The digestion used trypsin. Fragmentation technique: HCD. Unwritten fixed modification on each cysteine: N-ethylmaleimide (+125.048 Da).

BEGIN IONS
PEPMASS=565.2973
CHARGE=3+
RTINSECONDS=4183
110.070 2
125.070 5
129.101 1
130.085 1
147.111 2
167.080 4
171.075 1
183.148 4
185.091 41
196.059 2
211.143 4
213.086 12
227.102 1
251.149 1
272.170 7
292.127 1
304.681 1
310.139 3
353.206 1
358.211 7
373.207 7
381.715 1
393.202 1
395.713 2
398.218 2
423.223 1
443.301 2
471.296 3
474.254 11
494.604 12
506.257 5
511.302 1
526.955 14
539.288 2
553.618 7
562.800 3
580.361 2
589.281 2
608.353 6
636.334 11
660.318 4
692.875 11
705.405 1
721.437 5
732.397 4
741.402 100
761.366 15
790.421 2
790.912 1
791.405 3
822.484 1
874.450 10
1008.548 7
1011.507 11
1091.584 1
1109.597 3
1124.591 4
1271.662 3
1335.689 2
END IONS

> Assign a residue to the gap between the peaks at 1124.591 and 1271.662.
They sit 147.071 apart, and that matches phenylalanine (F) (residue mass 147.068).

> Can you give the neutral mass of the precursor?
Taking the proton mass 1.00728 off the m/z and then multiplying by 3 gives 1692.870 Da.

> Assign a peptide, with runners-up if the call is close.
1. DPPLFLHITADTPEK, firm

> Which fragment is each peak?
110.070 Imm-H
129.101 y1-H2O
130.085 y1-NH3
147.111 y1
183.148 int PL-CO
185.091 a2
211.143 int PL
213.086 b2
227.102 int PE
251.149 int LH
292.127 b3-H2O
310.139 b3
358.211 int PLF
373.207 y3
398.218 int FLH
423.223 b4
471.296 int PLFL
474.254 y4
494.604 y13³⁺
506.257 y9²⁺
511.302 int LFLH
526.955 y14³⁺
562.800 y10²⁺
589.281 y5
608.353 int PLFLH
636.334 y11²⁺
660.318 y6
692.875 y12²⁺
705.405 int PPLFLH
721.437 int PLFLHI
732.397 y13-H2O²⁺
741.402 y13²⁺
761.366 y7
874.450 y8
1011.507 y9
1124.591 y10
1271.662 y11